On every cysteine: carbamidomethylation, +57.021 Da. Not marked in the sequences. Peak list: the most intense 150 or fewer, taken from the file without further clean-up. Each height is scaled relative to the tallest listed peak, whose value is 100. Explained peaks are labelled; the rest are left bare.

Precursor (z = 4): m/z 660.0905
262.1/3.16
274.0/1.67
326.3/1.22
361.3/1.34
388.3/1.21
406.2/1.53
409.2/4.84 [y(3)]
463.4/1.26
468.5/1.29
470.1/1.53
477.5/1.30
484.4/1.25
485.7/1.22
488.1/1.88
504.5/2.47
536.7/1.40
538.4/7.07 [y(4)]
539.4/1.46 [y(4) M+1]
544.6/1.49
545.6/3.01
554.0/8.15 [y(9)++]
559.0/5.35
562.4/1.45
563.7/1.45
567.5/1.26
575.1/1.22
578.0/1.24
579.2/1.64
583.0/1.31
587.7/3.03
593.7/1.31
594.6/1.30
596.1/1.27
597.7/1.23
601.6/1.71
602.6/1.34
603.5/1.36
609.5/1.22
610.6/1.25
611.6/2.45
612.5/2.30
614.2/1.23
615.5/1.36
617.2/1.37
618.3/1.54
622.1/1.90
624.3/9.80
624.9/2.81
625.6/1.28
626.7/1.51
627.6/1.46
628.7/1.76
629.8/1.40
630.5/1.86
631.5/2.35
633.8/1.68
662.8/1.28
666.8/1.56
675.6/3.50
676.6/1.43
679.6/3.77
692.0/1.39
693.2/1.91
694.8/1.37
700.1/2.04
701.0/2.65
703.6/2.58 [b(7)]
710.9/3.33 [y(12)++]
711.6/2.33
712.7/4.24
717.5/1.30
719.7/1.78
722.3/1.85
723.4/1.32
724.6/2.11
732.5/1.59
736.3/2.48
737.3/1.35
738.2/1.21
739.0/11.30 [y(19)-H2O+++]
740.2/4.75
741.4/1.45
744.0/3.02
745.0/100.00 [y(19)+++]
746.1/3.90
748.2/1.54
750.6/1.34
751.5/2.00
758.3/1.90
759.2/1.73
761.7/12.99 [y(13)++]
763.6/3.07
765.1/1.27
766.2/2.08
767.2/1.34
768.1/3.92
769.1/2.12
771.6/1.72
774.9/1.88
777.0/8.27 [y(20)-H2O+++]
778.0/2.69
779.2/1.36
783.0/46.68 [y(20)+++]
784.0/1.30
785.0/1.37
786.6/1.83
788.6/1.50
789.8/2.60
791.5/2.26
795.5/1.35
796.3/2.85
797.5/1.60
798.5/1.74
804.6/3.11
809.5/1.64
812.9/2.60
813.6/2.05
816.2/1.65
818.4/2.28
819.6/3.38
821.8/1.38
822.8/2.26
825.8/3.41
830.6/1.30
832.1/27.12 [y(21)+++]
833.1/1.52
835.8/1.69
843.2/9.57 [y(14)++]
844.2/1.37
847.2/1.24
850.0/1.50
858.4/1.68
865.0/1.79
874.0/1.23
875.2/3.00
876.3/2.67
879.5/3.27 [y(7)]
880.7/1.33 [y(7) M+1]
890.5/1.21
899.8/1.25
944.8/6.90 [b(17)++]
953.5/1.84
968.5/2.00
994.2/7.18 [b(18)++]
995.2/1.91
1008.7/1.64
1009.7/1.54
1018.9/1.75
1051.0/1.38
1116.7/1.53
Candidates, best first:
  GSFNPVTHIYTAQDVKEVIEYAR [firm, 99%]
Modifications: none
Molecular formula: C119H181N31O37
Theoretical neutral mass: 2636.3235 Da
Share of listed intensity explained: 50%
Cleavages seen: 13 of 22
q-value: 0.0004
Order taken from the database: G1-S2, P5-T7, H8-I9, A12-D14, V15-K16, Y21-R23

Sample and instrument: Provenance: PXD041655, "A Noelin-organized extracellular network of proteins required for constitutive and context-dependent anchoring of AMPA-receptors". The study's record names Mus musculus and Rattus norvegicus. Sample conditions: method: Orbitrap Elite, nanoLC-MS/MS, CID top-10, positive; genotype: Noelin-1 knockout; treatment: affinity purification with anti-Noelin-1 antibody (commercial). Cleavage enzyme: trypsin. Precursors were fragmented using CID. MS2 resolution: low (0.5 m/z tolerance).